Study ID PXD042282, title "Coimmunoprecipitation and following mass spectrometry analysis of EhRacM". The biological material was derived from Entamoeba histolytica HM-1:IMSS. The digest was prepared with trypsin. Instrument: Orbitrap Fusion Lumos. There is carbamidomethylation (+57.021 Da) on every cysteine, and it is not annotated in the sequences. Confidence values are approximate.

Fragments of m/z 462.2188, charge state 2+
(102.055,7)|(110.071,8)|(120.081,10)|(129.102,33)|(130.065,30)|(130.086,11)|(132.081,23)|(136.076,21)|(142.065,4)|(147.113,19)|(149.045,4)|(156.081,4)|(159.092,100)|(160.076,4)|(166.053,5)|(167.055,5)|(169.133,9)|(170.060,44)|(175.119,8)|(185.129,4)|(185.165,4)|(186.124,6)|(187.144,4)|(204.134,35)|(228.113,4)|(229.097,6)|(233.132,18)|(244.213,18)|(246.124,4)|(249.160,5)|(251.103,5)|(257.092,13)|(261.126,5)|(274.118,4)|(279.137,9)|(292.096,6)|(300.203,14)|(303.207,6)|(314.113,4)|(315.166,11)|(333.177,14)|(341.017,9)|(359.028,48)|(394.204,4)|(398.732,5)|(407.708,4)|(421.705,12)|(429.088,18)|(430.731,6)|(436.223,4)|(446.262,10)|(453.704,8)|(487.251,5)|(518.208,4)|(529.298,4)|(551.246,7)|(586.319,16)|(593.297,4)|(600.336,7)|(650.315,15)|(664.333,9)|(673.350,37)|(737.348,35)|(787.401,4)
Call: WSGM[Oxidation]LEGK (confidence 99%)
Modified residues: oxidation on M4
Theoretical neutral mass: 922.4219 Da
Error: +1.3 ppm
Explained intensity: 46%
Cleavages seen: 7 of 7
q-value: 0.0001
Organism: Entamoeba histolytica
Observed mass: 922.423 Da
Matched peaks: 147.113 = y(1); 204.134 = y(2); 333.177 = y(3); 446.262 = y(4); 593.297 = y(5); 650.315 = y(6); 737.348 = y(7); 274.118 = b(2); 129.102 = y(1)-H2O; 130.086 = y(1)-NH3; 186.124 = y(2)-H2O; 315.166 = y(3)-H2O; 529.298 = y(5)-CH4SO; 586.319 = y(6)-CH4SO; 673.350 = y(7)-CH4SO; 246.124 = a(2); 453.704 = precursor-NH3 2+; 292.096 = internal SGM[Oxidation]; 102.055 = imm. E; 159.092 = imm. W